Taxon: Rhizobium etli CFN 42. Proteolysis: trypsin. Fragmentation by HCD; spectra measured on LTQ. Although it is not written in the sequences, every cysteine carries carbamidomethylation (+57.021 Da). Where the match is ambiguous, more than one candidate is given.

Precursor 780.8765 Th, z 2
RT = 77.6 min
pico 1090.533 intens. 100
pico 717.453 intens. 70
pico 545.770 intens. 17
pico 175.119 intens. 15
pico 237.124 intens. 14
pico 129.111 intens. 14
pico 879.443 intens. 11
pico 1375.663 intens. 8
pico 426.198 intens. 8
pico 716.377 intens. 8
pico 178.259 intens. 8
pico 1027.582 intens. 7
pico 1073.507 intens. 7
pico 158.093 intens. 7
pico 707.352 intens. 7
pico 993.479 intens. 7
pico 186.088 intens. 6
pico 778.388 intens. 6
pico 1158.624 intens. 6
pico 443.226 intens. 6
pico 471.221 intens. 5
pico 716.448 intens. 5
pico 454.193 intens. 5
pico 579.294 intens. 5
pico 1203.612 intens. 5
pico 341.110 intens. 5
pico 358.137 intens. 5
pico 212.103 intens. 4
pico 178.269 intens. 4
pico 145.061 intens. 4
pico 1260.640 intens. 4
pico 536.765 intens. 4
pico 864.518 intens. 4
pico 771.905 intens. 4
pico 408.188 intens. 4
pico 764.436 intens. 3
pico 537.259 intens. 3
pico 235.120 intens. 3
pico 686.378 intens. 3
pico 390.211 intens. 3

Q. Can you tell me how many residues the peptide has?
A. Residue count: 15.

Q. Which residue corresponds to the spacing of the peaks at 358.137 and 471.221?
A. Delta = 113.084; match: leucine or isoleucine (L/I) (residue mass 113.084).

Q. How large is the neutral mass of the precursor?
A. Neutral mass: 1559.738 Da; formula: (m/z − 1.00728) × 2.

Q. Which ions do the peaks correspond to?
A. {"y1 +R": 175.119, "y5": 579.294, "y6 +Q": 707.352, "y7 +A": 778.388, "y8 +T": 879.443, "y9 +N": 993.479, "y10 +P": 1090.533, "y10^2+": 545.770, "y11 +L": 1203.612, "y12 +G": 1260.640, "y13 +N[+0.9840]": 1375.663, "b2 +NA": 186.088, "b4 +N[+0.9840]G": 358.137, "b5 +L": 471.221, "y10-NH3": 1073.507, "y10-H2O^2+": 536.765, "y10-NH3^2+": 537.259, "b4-NH3": 341.110, "b5-NH3": 454.193, "a2": 158.093, "a5": 443.226, "PN internal": 212.103}

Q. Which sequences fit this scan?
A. {"NAN[+0.9840]GLPNTAQMTTAR": "very strong"}

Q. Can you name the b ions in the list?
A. b2, b4 and b5.

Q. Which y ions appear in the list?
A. y1, y5, y6, y7, y8, y9, y10, y11, y12 and y13.